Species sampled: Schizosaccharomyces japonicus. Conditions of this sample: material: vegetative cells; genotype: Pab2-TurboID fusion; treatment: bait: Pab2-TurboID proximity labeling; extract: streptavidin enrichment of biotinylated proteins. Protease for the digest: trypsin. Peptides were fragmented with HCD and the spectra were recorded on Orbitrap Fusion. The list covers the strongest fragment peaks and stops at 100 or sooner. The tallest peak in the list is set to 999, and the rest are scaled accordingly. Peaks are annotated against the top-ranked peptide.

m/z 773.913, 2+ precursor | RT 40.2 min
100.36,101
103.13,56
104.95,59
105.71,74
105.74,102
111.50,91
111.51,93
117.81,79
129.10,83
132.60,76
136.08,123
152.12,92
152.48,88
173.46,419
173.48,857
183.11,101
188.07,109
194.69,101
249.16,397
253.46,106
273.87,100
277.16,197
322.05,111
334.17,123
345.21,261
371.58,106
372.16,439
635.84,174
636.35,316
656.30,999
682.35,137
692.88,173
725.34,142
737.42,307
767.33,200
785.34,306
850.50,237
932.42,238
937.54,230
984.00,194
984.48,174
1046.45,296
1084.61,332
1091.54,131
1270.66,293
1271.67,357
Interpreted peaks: y1-H2O = 129.10 | immonium Y = 136.08 | a2 = 249.16 | b2 = 277.16 | b3 = 334.17 | y3 = 345.21 | y11++ = 635.84 | y6 = 737.42 | y7 = 850.50 | y8 = 937.54 | y9 = 1084.61 | y11 = 1270.66 | y11 isotope = 1271.67
Leading candidate: YLGEFSITYKPTK (near certain)
Mods: none
Elemental formula: C74H111N15O21
Theoretical neutral mass: 1545.8079 Da
Share of listed intensity explained: 32%
Peptide ends: one end was not made by the enzyme